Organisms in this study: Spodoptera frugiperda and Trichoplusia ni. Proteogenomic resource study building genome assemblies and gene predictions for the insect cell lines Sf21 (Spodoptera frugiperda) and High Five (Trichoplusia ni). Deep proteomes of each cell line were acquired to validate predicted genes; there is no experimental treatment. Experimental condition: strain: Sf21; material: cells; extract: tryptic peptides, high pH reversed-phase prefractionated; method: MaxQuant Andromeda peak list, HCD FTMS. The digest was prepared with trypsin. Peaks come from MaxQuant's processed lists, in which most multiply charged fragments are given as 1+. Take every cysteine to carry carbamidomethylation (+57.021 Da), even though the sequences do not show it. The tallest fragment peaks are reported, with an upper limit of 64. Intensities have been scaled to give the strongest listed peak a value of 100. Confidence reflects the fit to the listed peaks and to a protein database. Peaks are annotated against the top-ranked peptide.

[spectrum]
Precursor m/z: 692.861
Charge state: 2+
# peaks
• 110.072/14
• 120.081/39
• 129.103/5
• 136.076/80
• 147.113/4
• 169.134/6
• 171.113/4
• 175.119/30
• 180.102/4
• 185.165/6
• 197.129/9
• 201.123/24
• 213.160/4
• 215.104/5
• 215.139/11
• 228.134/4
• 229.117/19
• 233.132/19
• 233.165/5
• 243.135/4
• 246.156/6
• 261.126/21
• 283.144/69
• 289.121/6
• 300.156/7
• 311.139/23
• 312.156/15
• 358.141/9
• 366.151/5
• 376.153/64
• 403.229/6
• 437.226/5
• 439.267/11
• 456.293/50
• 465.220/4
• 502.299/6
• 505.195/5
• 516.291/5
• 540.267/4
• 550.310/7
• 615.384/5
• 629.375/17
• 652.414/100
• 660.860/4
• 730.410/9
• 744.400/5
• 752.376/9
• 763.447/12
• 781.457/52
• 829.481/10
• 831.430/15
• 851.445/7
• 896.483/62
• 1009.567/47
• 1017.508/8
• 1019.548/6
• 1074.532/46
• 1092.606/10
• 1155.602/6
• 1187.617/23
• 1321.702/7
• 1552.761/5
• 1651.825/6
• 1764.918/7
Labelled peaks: y6 = 652.414; b3 = 376.153; y8 = 896.483; y7 = 781.457; y4 = 456.293; y9 = 1009.567; y1 = 175.119; a2 = 201.123; int. LM(ox) = 261.126; int. LM(ox)-CO = 233.132; b2 = 229.117; b3-CH4SO = 312.156; y7-H2O = 763.447; y4-NH3 = 439.267; y10-CH4SO = 1092.606; b3-H2O = 358.141; int. PV = 197.129; int. PV-CO = 169.134; y2 = 246.156; int. M(ox)LDE = 505.195; parent-CH4SO++ = 660.860; b5-CH4SO = 540.267
Match: DLM(ox)LDEPVPLAR
Confidence: 0.99
Modified residues: oxidation on M3 | Share of listed intensity explained: 53% | Bonds covered: 8 of 11 | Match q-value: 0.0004 | Measured neutral mass: 1383.707 Da